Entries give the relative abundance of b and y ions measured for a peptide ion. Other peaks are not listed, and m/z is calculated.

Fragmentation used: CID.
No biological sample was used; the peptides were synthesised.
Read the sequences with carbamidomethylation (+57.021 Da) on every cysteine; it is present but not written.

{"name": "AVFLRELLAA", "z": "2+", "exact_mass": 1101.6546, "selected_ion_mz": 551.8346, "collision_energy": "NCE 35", "productMz": [161.092,274.176,318.181,415.250,431.265,466.782,471.792,507.311,516.303,587.366,672.404,716.409,785.488,829.493,932.556,942.577], "y": [3.00,6.00,1.00,2.00,1.00,11.00,21.00,100.00,4.00,3.00,3.00,1.00,2.00,21.00,6.00,36.01], "label": ["y(2)","y(3)","b(3)","b(7)++","b(4)","y(8)++","b(8)++","b(9)++","y(5)","b(5)","y(6)","b(6)","y(7)","b(7)","y(8)","b(8)"]}

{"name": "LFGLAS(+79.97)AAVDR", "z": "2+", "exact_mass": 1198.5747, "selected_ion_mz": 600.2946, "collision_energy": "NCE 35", "productMz": [175.119,261.160,266.148,290.146,318.181,349.647,385.166,389.214,431.265,441.708,460.251,470.218,502.302,531.289,543.753,669.301,698.287,740.338,769.324,811.375,882.408,910.443,939.430,1025.470,1086.498], "y": [9.00,56.98,2.00,29.00,54.98,2.00,7.00,50.00,28.00,9.00,42.99,30.00,27.00,25.00,83.98,2.00,58.01,8.00,72.02,3.00,13.00,5.00,100.00,8.00,1.00], "label": ["y(1)","b(2)","y(5)++","y(2)","b(3)","y(6)++","y(7)++","y(3)","b(4)","y(8)++","y(4)","y(9)++","b(5)","y(5)","y(10)++","b(6)","y(6)","b(7)","y(7)","b(8)","y(8)","b(9)","y(9)","b(10)","y(10)"]}

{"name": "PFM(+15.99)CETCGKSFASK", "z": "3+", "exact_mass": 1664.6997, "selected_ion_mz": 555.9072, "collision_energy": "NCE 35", "productMz": [226.629,234.145,245.128,270.145,305.182,362.703,392.164,442.718,452.250,493.242,539.282,637.779,667.377,681.237,711.297,716.788,724.399,760.304,782.285,784.831,884.429,942.315,985.477,999.337], "y": [5.45,5.45,14.55,3.64,1.82,3.64,9.09,5.45,5.45,32.74,23.63,34.55,3.64,16.37,100.00,3.64,12.73,9.09,7.28,61.82,5.45,1.82,1.82,1.82], "label": ["y(4)++","y(2)","b(2)","y(5)++","y(3)","y(7)++","b(3)","y(8)++","y(4)","y(9)++","y(5)","y(11)++","y(6)","b(5)","y(12)++","b(12)++","y(7)","b(13)++","b(6)","y(13)++","y(8)","b(7)","y(9)","b(8)"]}

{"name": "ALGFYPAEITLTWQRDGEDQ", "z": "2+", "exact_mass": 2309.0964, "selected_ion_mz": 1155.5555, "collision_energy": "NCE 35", "productMz": [389.218,391.146,448.167,552.282,563.194,649.334,674.810,719.295,720.372,831.392,847.354,849.414,874.462,879.918,931.975,960.486,961.450,962.498,1025.007,1033.433,1063.546,1082.521,1120.037,1134.481,1176.630,1247.565,1277.678,1348.613,1461.697,1463.757,1590.740,1591.816,1661.777,1747.917,1758.829,1862.944,1921.893], "y": [3.33,1.11,2.22,20.00,5.55,3.33,2.22,36.67,20.00,10.00,37.77,21.11,5.55,28.88,4.44,4.44,84.42,43.33,32.23,70.02,52.25,74.46,4.44,77.78,13.33,30.00,15.55,72.22,31.10,13.33,17.77,23.33,6.67,8.89,100.00,6.67,8.89], "label": ["b(4)","y(3)","y(4)","b(5)","y(5)","b(6)","y(11)++","y(6)","b(7)","y(14)++","y(7)","b(8)","b(15)++","y(15)++","b(16)++","b(17)++","y(16)++","b(9)","b(18)++","y(8)","b(10)","b(19)++","y(19)++","y(9)","b(11)","y(10)","b(12)","y(11)","y(12)","b(13)","y(13)","b(14)","y(14)","b(15)","y(15)","b(16)","y(16)"]}